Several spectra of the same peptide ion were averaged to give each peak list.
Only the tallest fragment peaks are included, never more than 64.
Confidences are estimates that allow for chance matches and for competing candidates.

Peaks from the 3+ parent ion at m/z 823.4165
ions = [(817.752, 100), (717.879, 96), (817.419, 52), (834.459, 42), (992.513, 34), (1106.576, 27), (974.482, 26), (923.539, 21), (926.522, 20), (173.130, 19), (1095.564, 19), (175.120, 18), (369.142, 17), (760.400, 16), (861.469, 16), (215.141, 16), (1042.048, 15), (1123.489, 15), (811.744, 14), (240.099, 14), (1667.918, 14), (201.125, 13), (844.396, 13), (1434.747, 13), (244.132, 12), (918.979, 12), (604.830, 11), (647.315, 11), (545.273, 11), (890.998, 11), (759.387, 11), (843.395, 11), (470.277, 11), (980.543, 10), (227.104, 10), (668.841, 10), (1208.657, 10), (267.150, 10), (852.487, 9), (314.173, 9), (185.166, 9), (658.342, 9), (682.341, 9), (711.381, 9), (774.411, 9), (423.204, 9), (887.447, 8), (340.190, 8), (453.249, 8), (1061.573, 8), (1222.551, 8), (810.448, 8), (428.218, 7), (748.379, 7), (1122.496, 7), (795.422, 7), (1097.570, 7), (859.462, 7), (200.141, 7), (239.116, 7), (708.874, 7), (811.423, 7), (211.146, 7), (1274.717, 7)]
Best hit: QQEVFDLIRDHISQTGMPPTR
Confidence: 0.99
PTMs: none
Formula: C106H170N32O34S
Calculated monoisotopic mass: 2467.2278 Da
Protein's organism: Escherichia coli
Order not fixed by the main ion series: R9-I12, G16-M17, P18-T20
Interpreted peaks: 173.130 -> internal-IS-CO, 175.120 -> y1, 201.125 -> internal-IS, 239.116 -> b2-H2O, 240.099 -> b2-NH3, 369.142 -> b3-NH3, 453.249 -> y4-NH3, 470.277 -> y4, 658.342 -> y6, 682.341 -> b11-H2O^2+, 748.379 -> y13^2+, 759.387 -> y7, 817.419 -> p-H2O^3+, 817.752 -> p-NH3^3+, 843.395 -> b7-NH3, 861.469 -> y15^2+, 887.447 -> y8, 918.979 -> y16^2+, 974.482 -> y9, 992.513 -> y17^2+, 1042.048 -> y18^2+, 1097.570 -> y19-H2O^2+, 1106.576 -> y19^2+

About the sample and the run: The sample analysed here came from Escherichia coli. The technique used to fragment the peptides was HCD.